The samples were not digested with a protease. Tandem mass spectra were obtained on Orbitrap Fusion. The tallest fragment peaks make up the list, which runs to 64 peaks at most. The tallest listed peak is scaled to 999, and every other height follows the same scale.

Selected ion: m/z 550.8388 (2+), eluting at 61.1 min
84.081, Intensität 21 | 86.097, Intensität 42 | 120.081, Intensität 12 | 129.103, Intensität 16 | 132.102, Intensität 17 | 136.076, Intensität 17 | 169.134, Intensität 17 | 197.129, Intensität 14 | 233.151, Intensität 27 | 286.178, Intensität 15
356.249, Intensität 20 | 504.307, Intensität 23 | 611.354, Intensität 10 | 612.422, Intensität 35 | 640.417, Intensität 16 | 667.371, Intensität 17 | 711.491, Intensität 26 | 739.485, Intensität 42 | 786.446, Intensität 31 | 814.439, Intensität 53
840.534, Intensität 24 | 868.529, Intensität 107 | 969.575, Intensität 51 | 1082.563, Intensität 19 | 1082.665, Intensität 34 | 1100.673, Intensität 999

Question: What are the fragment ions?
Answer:
132.102 → y1 +L
233.151 → y2 +T
640.417 → b5
739.485 → b6 +V
868.529 → b7 +E
969.575 → b8 +T
612.422 → a5
711.491 → a6
840.534 → a7
1100.673 → prec
84.081 → K-17 immonium
86.097 → L/I immonium

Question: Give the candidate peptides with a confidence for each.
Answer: KLRELVETL
Probability: 99%

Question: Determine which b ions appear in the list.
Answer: b5, b6, b7 and b8.

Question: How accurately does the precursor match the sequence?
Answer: That is an error of +2.7 ppm, since the calculated m/z is 550.8373.